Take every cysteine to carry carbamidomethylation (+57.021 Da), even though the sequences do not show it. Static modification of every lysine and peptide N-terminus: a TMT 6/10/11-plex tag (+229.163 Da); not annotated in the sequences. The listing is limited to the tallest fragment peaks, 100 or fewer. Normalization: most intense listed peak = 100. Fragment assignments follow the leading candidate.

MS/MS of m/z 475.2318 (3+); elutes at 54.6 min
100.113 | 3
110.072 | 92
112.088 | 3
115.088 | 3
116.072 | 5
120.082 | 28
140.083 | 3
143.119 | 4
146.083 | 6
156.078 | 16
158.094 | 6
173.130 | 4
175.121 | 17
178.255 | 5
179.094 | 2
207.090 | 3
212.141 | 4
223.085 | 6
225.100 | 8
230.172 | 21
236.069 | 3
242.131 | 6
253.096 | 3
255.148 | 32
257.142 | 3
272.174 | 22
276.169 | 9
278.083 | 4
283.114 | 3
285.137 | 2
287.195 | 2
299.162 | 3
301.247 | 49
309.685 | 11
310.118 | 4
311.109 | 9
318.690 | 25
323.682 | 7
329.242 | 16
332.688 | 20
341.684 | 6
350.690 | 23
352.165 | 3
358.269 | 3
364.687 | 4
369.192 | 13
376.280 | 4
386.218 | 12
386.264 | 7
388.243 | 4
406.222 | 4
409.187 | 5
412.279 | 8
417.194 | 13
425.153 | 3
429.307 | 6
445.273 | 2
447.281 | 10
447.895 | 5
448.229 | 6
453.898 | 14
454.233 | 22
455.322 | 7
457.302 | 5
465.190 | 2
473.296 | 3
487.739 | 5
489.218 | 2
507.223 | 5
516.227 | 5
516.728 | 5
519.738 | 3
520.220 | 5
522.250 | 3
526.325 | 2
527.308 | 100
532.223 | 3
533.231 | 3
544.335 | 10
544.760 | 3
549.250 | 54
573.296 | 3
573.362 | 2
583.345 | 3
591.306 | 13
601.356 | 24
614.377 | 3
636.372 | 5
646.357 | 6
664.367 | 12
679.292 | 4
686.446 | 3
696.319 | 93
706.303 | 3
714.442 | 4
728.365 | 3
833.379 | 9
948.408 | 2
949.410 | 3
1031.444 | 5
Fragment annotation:
| m/z | ion |
|---|---|
| 175.12 | y1 |
| 272.17 | y2 |
| 386.22 | y3 |
| 549.25 | y4 |
| 696.32 | y5 |
| 833.38 | y6 |
| 417.19 | y6++ |
| 948.41 | y7 |
| 329.24 | b1 |
| 591.31 | b3 |
| 728.37 | b4 |
| 364.69 | b4++ |
| 519.74 | b6++ |
| 158.09 | y1-NH3 |
| 255.15 | y2-NH3 |
| 369.19 | y3-NH3 |
| 532.22 | y4-NH3 |
| 679.29 | y5-NH3 |
| 1031.44 | y8-CH4SO |
| 412.28 | b2-CH4SO |
| 527.31 | b3-CH4SO |
| 573.30 | b3-H2O |
| 664.37 | b4-CH4SO |
| 301.25 | a1 |
| 453.90 | precursor-CH4SO+++ |
| 225.10 | int(DH-CO) |
| 253.10 | int(DH) |
| 257.14 | int(HF-CO) |
| 278.08 | int(M[Dioxidation]N) |
| 283.11 | int(FM[Dioxidation]-CO) |
| 285.14 | int(HF) |
| 311.11 | int(FM[Dioxidation]) |
| 425.15 | int(FM[Dioxidation]N) |
| 110.07 | immonium H |
| 112.09 | immonium R-NH3 |
| 120.08 | immonium F |
| 230.17 | tag ion |
| 454.23 | precursor-CH4SO+++ 13C |
| 949.41 | y7 13C |
Proposed sequence: VM[Oxidation]DHFM[Dioxidation]NPR - 90%
Elemental formula: C57[13C]4H95N16[15N]O18S2
Calculated mass: 1422.6587 Da
Backbone bonds with an ion: 8 of 8
From protein: FeS cluster assembly scaffold protein NifU (Dhaf_3580, B8FQR0)
Precursor neutral mass: 1422.674 Da

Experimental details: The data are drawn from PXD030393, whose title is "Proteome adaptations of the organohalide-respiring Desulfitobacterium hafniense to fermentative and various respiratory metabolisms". Sampled organism(s): Desulfitobacterium hafniense DCB-2. The sample: strain: DCB-2; material: cells; extract: OFF-Gel peptide fraction; fraction: 10. The peptides come from proteins digested with trypsin. Recorded with HCD fragmentation (instrument: Orbitrap Fusion Lumos).